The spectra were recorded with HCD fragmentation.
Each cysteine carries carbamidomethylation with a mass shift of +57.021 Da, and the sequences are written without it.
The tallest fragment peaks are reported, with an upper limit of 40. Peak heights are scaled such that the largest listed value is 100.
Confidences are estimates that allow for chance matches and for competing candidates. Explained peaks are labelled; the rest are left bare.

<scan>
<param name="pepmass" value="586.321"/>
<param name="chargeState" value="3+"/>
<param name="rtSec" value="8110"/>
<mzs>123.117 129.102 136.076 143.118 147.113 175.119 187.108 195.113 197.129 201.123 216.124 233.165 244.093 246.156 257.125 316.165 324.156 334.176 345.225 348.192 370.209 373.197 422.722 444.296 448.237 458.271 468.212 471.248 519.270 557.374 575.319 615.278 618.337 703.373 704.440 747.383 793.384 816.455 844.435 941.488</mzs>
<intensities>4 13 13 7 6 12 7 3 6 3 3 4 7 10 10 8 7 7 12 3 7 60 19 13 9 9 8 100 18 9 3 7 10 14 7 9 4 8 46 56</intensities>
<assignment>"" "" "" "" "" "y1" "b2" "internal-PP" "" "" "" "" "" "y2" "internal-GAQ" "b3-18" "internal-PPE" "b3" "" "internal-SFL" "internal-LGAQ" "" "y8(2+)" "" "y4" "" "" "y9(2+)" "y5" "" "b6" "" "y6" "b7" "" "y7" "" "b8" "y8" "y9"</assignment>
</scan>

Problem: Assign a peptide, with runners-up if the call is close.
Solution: VSFLGAQLPPEVAAMAR 0.99